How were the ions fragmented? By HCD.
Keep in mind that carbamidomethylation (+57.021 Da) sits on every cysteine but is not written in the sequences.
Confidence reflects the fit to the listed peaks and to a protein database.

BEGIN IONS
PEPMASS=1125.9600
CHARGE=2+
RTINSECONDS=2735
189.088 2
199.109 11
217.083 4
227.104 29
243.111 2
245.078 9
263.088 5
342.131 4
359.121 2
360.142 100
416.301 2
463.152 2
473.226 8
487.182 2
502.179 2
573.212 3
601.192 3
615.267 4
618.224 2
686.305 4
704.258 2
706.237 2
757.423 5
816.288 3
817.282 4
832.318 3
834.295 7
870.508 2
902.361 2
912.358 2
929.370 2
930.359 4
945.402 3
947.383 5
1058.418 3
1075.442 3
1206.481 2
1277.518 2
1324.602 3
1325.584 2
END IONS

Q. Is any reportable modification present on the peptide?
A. The answer is no.

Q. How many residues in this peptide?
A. Its length is 20 residues.

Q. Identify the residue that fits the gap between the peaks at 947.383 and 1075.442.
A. With a residue mass of 128.059, glutamine (Q) matches the gap of 128.059.

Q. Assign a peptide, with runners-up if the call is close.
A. SEMDENQIQMAGDDVDLPED (confidence 0.99)

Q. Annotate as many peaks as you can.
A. 189.088 a2 | 199.109 int PE-CO | 217.083 b2 | 227.104 int PE | 243.111 int NQ | 245.078 y2-H2O | 263.088 y2 | 342.131 y3-H2O | 359.121 int DEN | 360.142 y3 | 463.152 b4 | 473.226 y4 | 487.182 int DENQ | 706.237 b6 | 816.288 b7-H2O | 834.295 b7 | 929.370 b8-H2O | 930.359 b8-NH3 | 947.383 b8 | 1058.418 b9-NH3 | 1075.442 b9 | 1206.481 b10 | 1277.518 b11

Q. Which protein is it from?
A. Complexin-4 (CPLX4, Q7Z7G2), residues 86 to 105.

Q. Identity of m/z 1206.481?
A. What appears at m/z 1206.481 is b10, namely the first 10 residues (SEMDENQIQM), charge 1+.